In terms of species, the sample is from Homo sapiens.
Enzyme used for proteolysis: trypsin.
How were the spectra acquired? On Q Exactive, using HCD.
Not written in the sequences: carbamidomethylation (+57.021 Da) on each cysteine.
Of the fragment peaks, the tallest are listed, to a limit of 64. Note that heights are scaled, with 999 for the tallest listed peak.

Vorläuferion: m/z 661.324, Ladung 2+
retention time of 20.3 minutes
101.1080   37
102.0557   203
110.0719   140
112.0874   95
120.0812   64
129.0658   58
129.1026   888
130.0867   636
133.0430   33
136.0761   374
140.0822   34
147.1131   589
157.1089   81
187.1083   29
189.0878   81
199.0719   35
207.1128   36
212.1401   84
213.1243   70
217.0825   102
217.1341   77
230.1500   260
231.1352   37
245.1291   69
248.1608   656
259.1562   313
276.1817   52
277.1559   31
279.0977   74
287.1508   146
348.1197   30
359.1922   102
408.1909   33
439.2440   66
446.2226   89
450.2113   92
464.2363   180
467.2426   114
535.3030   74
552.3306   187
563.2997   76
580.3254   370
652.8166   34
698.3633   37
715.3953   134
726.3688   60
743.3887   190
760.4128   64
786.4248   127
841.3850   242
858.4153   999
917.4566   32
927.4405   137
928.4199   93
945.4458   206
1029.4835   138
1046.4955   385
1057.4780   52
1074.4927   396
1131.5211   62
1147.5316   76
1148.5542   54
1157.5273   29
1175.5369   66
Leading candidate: RFYLYDSETK
Certainty: very strong, 99%
Elemental formula: C61H88N14O19 | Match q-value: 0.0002 | Source protein: Matrilysin (MMP7, P09237) | Location: 41-50 | Observed mass: 1320.633 Da | Residues the ladder does not order: R1-Y3
Fragment annotation: {"147.1131": "y1", "248.1608": "y2", "464.2363": "y4", "467.2426": "b3", "580.3254": "b4", "743.3887": "b5", "858.4153": "b6", "945.4458": "b7", "1074.4927": "b8", "1175.5369": "b9", "129.1026": "y1-H2O", "130.0867": "y1-NH3", "230.1500": "y2-H2O", "231.1352": "y2-NH3", "359.1922": "y3-H2O", "446.2226": "y4-H2O", "1147.5316": "y9-H2O", "287.1508": "b2-NH3", "450.2113": "b3-NH3", "563.2997": "b4-NH3", "726.3688": "b5-NH3", "841.3850": "b6-NH3", "927.4405": "b7-H2O", "928.4199": "b7-NH3", "1157.5273": "b9-H2O", "276.1817": "a2", "439.2440": "a3", "552.3306": "a4", "715.3953": "a5", "917.4566": "a7", "1046.4955": "a8", "652.8166": "parent-NH3 2+", "189.0878": "int(SE-CO)", "199.0719": "int(SE-H2O)", "217.0825": "int(SE)", "277.1559": "int(YL)", "279.0977": "int(YD)", "101.1080": "imm(K)", "102.0557": "imm(E)", "112.0874": "imm(R-NH3)", "120.0812": "imm(F)", "136.0761": "imm(Y)"}